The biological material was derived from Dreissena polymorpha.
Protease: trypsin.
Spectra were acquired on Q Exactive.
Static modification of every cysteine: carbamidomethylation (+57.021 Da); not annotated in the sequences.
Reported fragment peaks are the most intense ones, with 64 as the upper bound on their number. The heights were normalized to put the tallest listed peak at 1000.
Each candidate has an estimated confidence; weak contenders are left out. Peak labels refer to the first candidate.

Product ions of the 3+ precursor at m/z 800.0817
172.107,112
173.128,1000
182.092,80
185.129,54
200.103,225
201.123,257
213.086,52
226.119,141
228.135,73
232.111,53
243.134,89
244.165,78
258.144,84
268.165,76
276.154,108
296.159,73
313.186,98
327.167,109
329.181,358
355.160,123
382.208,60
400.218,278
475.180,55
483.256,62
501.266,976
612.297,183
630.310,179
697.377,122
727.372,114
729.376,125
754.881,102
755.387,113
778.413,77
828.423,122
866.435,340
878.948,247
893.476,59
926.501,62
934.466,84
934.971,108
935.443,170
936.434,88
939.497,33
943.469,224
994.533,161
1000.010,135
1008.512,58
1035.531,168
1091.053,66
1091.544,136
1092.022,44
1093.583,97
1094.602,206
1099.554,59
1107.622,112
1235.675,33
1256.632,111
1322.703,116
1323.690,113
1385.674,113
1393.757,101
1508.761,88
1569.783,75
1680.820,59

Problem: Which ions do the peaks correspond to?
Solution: 276.154: y2 +EK, 501.266: y4 +PQ, 630.310: y5 +E, 729.376: y6 +V, 866.435: y7 +H, 994.533: y8 +K, 1107.622: y9 +L, 1235.675: y10 +Q, 1322.703: y11 +S, 1393.757: y12 +A, 697.377: y12²⁺, 1508.761: y13 +D, 754.881: y13²⁺, 828.423: y14²⁺ +F, 878.948: y15²⁺ +T, 943.469: y16²⁺ +E, 1000.010: y17²⁺ +I, 1035.531: y18²⁺ +A, 1099.554: y19²⁺ +Q, 201.123: b2 +TV, 329.181: b3 +Q, 400.218: b4 +A, 258.144: y2-H2O, 483.256: y4-H2O, 612.297: y5-H2O, 934.466: y16-H2O²⁺, 1091.053: y19-NH3²⁺, 382.208: b4-H2O, 173.128: a2, 172.107: int(QA-CO), 185.129: int(AI), 200.103: int(QA), 226.119: int(PQ), 228.135: int(VQ), 243.134: int(IE), 313.186: int(QAI), 355.160: int(EPQ), 755.387: y13²⁺ 13C, 934.971: y16-H2O²⁺ 13C

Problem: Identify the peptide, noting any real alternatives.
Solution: TVQAIETFDASQLKHVEPQEK
Probability correct: 99%
Other candidates: nothing close

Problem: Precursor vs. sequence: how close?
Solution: Since the calculated m/z is 800.0798, the error works out to +2.4 ppm.